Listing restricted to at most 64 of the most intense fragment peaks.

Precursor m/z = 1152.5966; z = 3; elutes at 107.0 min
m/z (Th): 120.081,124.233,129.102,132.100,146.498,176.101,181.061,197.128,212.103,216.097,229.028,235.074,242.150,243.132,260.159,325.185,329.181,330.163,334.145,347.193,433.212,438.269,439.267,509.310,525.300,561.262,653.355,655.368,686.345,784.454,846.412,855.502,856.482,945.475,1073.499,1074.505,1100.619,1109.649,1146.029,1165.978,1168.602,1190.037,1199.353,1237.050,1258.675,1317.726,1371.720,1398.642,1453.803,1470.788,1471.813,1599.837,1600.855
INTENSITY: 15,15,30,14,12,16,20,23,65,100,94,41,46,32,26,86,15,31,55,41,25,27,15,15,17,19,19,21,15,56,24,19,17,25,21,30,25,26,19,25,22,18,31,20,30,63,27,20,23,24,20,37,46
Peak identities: 132.10 is y1+, 260.16 is y2+, 347.19 is y3+, 784.45 is y7+, 855.50 is y8+, 235.07 is b2+, 334.15 is b3+, 433.21 is b4+, 561.26 is b5+, 846.41 is b8+, 945.48 is b9+, 1371.72 is b13+, 1470.79 is b14+, 1599.84 is b15+, 242.15 is y2-H2O+, 243.13 is y2-NH3+, 329.18 is y3-H2O+, 330.16 is y3-NH3+, 216.10 is GTG internal, 325.19 is PNI internal, 438.27 is PNII internal, 525.30 is PNIIS internal
Plausible peptides:
  SM[Oxidation]VVQDGIVKALNVEPDGTGLTC[Carbamidomethyl]SLAPNIISQL (prob. 0.90)
Calculated mass: 3454.7688 Da | Mass error: -0.2 ppm | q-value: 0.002 | From protein: Peroxiredoxin-5, mitochondrial (PRDX5, P30044) | Residues: 182-214 | Protein's organism: Homo sapiens | Observed mass: 3454.768 Da | Residues the ladder does not order: S1-M2, D6-I8, K10-N13, P16-L25, P27-I30

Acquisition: The material is from Homo sapiens. Sample conditions: material: frontal cortex; clinical group: Alzheimer's disease. Peptides were generated by digestion with Lys-N. MS/MS on Orbitrap Eclipse, fragmentation by HCD.